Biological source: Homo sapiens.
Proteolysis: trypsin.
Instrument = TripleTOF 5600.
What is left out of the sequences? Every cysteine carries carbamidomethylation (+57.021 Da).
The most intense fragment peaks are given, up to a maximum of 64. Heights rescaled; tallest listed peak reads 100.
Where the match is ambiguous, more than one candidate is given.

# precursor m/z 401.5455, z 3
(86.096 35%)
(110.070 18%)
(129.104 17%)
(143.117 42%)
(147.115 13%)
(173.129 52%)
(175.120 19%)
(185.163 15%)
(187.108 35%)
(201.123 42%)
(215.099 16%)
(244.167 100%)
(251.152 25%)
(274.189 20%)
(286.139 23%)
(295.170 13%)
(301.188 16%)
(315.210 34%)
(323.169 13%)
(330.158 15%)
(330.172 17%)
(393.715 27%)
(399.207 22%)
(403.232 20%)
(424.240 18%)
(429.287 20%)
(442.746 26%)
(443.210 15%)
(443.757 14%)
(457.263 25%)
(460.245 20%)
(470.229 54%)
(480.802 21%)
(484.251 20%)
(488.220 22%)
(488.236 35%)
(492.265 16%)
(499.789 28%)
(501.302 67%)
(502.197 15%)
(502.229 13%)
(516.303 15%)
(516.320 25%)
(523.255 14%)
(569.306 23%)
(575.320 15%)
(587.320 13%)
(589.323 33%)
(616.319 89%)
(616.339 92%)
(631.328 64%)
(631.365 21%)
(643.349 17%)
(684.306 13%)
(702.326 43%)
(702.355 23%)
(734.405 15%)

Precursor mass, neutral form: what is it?
M = (m/z − 1.00728) × 3 = 1201.615 Da.

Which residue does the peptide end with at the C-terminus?
Residue: lysine (K).

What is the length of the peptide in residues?
It contains 12 residues.

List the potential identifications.
SIEASVDVSAPK
Chance of being right: 99%

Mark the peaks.
147.115 (y(1)), 244.167 (y(2)), 315.210 (y(3)), 501.302 (y(5)), 251.152 (y(5)^2+), 616.339 (y(6)), 201.123 (b(2)), 330.172 (b(3)), 488.236 (b(5)), 587.320 (b(6)), 702.326 (b(7)), 129.104 (y(1)-H2O), 470.229 (b(5)-H2O), 569.306 (b(6)-H2O), 684.306 (b(7)-H2O), 173.129 (a(2)), 460.245 (a(5)), 187.108 (int. SV), 86.096 (imm L/I)

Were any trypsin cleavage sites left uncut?
No site was missed.

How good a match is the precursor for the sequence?
Using the theoretical m/z of 401.5470, one obtains an error of -3.6 ppm.

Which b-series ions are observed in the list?
b2, b3, b5, b6 and b7.